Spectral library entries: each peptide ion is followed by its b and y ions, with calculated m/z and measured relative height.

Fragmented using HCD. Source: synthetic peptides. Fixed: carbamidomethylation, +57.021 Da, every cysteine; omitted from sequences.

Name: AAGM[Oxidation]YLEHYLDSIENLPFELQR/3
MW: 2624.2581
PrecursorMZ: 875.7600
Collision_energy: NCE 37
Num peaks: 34
143.081 5 b2
175.119 13 y1
200.103 8 b3
303.178 5 y2
347.138 5 b4
395.216 11 y6²⁺
416.262 13 y3
445.197 2 b8²⁺
451.758 1 y7²⁺
510.202 2 b5
526.729 1 b9²⁺
545.304 11 y4
583.271 1 b10²⁺
623.286 2 b6
640.784 4 b11²⁺
684.300 3 b12²⁺
692.373 16 y5
752.328 2 b7
789.425 100 y6
862.385 1 b15²⁺
889.387 5 b8
902.509 7 y7
1016.552 12 y8
1052.451 5 b9
1145.595 10 y9
1165.535 3 b10
1258.679 1 y10
1280.562 3 b11
1345.711 1 y11
1367.594 3 b12
1460.738 1 y12
1573.822 1 y13
1609.720 1 b14
1723.763 1 b15

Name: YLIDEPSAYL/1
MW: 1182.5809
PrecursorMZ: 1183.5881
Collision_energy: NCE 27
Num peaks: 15
277.155 7 b2
295.165 2 y2
366.202 2 y3
390.239 2 b3
453.234 1 y4
505.266 5 b4
550.287 100 y5
634.308 13 b5
679.330 7 y6
731.361 4 b6
794.357 3 y7
818.393 3 b7
889.430 24 b8
907.441 3 y8
1052.494 20 b9

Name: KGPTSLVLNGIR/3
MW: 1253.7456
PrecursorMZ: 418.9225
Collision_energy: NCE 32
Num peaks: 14
175.119 77 y1
186.124 1 b2
283.176 5 b3
288.203 5 y2
342.208 2 b7²⁺
345.224 78 y3
384.224 2 b4
459.267 58 y4
471.256 29 b5
572.352 53 y5
584.340 100 b6
671.420 9 y6
683.409 59 b7
796.493 4 b8

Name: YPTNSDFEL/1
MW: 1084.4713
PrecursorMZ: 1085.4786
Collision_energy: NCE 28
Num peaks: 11
261.123 22 b2
362.171 16 b3
408.213 5 y3
476.214 35 b4
563.246 24 b5
678.273 100 b6
724.315 8 y6
825.341 34 b7
825.362 34 y7
922.415 55 y8
954.384 75 b8

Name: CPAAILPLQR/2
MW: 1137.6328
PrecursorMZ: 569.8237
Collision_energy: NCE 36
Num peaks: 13
175.119 29 y1
258.091 17 b2
303.178 2 y2
329.128 80 b3
400.165 31 b4
416.262 2 y3
489.808 5 y9²⁺
513.314 100 y4
626.398 82 y5
739.482 85 y6
810.520 89 y7
881.557 87 y8
978.609 14 y9

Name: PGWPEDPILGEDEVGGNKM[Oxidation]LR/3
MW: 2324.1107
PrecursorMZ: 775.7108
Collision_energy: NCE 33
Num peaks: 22
155.081 59 b2
175.119 43 y1
341.161 80 b3
445.747 13 y8²⁺
510.269 11 y9²⁺
563.333 11 y4
567.256 10 b5
660.814 22 y12²⁺
682.283 37 b6
717.356 30 y13²⁺
734.398 10 y6
791.419 57 y7
822.425 100 y15²⁺
879.938 27 y16²⁺
890.488 22 y8
892.420 24 b8
944.459 13 y17²⁺
992.986 92 y18²⁺
1019.530 12 y9
1134.557 14 y10
1320.621 43 y12
1433.705 14 y13